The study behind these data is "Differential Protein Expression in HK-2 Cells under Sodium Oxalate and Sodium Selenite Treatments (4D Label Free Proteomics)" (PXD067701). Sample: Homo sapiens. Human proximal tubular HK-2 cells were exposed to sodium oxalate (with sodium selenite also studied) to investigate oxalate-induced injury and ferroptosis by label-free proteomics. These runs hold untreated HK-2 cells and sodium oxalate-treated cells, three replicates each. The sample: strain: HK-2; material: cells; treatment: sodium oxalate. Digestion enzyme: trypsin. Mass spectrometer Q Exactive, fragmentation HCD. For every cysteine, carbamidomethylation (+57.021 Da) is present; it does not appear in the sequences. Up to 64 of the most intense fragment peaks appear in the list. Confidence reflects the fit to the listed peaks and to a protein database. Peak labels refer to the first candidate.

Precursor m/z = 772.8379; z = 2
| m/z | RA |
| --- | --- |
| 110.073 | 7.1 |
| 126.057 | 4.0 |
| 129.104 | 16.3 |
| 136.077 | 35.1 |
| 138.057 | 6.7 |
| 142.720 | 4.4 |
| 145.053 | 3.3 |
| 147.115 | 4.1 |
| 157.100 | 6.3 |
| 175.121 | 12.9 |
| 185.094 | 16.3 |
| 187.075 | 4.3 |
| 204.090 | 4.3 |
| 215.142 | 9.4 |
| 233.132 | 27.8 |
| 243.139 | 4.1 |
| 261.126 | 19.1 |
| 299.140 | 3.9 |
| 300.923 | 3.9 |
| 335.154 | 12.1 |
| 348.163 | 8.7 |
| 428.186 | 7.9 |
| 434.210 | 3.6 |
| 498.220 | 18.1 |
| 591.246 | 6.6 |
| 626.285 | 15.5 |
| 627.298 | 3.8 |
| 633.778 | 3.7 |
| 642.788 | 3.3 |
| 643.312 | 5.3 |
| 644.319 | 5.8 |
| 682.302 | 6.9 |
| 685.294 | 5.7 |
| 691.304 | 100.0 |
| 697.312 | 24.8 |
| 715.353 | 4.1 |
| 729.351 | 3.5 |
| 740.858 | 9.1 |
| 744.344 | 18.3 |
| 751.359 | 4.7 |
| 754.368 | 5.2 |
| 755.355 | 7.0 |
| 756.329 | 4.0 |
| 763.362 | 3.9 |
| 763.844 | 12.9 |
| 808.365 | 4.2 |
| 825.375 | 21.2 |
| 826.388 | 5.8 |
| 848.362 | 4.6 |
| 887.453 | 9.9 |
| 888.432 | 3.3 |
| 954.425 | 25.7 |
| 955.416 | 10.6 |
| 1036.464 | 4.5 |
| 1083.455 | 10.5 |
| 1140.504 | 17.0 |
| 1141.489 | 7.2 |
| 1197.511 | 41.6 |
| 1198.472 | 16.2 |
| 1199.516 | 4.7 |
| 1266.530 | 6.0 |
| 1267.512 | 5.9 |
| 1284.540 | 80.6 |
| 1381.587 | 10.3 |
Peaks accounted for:
691.30  y12(2+)
1284.54  y11
1197.51  y10
136.08  imm. Y
233.13  a2
954.43  y7
697.31  y5
825.38  y6
261.13  b2
498.22  y3
1140.50  y9
185.09  internal PS
626.29  y4
175.12  y1
335.15  y2
1083.46  y8
1381.59  y12
348.16  b3
682.30  y12-18(2+)
591.25  b6
157.10  internal PS-28
1266.53  y11-18
1267.51  y11-17
848.36  b8
187.08  internal GE
808.37  y6-17
299.14  internal PSGG
633.78  y11-18(2+)
Potential peptides:
1) YPSGGEEQAQYCR: 0.99
Formula: C64H93N19O24S
Calculated monoisotopic mass: 1543.6362 Da
Precursor mass error: +16.2 ppm
Bond coverage: 12 of 12
Protein's organism: Homo sapiens
Precursor neutral mass: 1543.661 Da
Specificity: one end was not made by the enzyme
Stretches of unproven order: none